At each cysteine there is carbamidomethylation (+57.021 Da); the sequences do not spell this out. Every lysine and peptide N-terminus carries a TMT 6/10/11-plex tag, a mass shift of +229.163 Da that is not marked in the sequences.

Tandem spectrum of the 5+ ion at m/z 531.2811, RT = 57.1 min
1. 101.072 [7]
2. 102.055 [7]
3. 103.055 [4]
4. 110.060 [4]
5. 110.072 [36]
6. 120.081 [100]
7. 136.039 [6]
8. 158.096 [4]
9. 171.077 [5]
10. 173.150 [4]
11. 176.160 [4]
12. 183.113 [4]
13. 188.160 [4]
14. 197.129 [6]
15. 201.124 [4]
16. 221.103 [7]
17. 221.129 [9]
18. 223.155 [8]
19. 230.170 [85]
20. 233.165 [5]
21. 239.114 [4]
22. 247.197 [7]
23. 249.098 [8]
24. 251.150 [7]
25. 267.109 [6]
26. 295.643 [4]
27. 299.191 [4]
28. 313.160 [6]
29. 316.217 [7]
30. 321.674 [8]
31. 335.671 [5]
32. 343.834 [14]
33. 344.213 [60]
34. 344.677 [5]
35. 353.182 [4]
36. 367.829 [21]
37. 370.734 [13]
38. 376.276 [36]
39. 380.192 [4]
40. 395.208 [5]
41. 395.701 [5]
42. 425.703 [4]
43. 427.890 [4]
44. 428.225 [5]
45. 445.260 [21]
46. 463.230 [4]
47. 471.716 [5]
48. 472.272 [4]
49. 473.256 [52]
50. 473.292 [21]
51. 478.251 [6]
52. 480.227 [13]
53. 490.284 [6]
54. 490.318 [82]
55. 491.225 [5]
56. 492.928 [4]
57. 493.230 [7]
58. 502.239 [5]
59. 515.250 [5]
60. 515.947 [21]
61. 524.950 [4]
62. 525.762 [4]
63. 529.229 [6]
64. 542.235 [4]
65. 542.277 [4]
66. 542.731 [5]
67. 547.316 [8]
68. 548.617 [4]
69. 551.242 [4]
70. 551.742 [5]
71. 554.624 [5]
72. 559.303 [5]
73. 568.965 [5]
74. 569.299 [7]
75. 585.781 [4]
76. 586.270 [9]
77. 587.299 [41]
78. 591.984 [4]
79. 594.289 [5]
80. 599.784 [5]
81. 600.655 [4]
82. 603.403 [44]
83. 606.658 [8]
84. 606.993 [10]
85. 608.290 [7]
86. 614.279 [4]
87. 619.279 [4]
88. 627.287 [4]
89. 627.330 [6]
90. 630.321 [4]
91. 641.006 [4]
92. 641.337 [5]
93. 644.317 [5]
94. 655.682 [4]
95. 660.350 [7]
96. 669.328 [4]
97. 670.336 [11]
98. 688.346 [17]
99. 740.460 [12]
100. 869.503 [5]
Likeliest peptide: NENTFLDLTVQQIEHLNK plus a potassium ion in place of a proton (+37.956 Da), site not determined
Assignment confidence: 90%
Alternative assignments: none in contention
Protein: UTP--glucose-1-phosphate uridylyltransferase (Ugp2, Q91ZJ5) | Protein positions: 134-151 | Taxon: Mus musculus
Assigned peaks: imm F = 120.081, cleaved tag = 230.170, y2 = 490.318, b1 = 344.213, b2 = 473.256, y3 = 603.403, b3 = 587.299, y1 = 376.276, imm H = 110.072, y2-NH3 = 473.292, a2 = 445.260, b4 = 688.346, y4^2+ = 370.734, y4 = 740.460, b4-H2O = 670.336, y13^3+ M+1 = 606.993, y7-NH3^2+ = 547.316, int EH-H2O = 249.098, int HL-CO = 223.155, y13^3+ = 606.658, int HL = 251.150, imm Q = 101.072, a4 = 660.350, y12^3+ M+1 = 569.299, a1 = 316.217, imm E = 102.055, int EH = 267.109, a3 = 559.303, y5 = 869.503, y12^3+ = 568.965, int IEH = 380.192, int TV = 201.124, int TV-H2O = 183.113, int EH-CO = 239.114, y14^3+ = 655.682

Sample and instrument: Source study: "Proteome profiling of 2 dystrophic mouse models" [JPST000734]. Species: Mus musculus. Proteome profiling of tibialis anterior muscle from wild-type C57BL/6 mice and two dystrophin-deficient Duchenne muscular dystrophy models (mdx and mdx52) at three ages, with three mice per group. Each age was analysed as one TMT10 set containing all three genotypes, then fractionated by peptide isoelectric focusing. Experimental condition: strain: C57BL/6 background; material: tibialis anterior muscle; health: mixed: healthy and Duchenne muscular dystrophy models; multiplexed genotypes: wild type, mdx, mdx52 (3 mice each); fraction: IEF fraction 52. Digestion was done with trypsin. The measurements used Q Exactive as the mass spectrometer and HCD for fragmentation.